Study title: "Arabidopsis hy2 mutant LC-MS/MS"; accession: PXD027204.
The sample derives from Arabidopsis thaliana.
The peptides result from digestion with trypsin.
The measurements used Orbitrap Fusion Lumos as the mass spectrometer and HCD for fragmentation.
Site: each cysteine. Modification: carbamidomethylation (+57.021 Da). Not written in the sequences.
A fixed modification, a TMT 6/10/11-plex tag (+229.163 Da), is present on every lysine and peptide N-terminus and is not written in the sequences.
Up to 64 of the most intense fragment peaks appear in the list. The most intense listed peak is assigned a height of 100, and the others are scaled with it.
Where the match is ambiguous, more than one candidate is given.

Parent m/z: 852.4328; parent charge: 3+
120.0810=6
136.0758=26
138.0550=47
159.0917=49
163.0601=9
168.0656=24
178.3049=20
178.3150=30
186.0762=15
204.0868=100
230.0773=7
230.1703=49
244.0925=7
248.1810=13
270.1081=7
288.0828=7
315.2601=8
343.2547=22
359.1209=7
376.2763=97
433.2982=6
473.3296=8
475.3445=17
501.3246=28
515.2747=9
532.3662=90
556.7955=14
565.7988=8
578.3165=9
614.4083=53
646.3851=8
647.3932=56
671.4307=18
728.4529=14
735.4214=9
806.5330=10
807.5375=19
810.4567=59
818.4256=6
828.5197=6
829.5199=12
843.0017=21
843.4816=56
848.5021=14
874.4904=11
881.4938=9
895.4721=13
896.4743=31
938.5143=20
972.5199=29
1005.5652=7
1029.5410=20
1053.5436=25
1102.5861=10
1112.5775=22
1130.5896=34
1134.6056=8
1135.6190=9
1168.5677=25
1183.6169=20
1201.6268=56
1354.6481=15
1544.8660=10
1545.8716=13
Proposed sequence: LSAIGGDEGTAWDDGAYDGVK, 0.99
Chemical formula: C106[13C]8H173N25[15N]2O39; Error: +6.8 ppm; Bonds covered: 19 of 20; Observed mass: 2554.277 Da; Residues whose order the peaks leave open: S2-A3
Fragment assignments:
imm Y 136.0758
imm W 159.0917
int. GGD 230.0773
intact tag 230.1703
int. DGA 244.0925
int. DDG 288.0828
a1 315.2601
b1 343.2547
int. GGDE 359.1209
y1 376.2763
a3 473.3296
y2 475.3445
b3 501.3246
y3 532.3662
b4 614.4083
y4 647.3932
b5 671.4307
b6 728.4529
y5 810.4567
b7 843.4816
y6 881.4938
y7 938.5143
b8 972.5199
b9 1029.5410
y8 1053.5436
b10-H2O 1112.5775
b10 1130.5896
y9 1168.5677
b11-H2O 1183.6169
b11 1201.6268
y10 1354.6481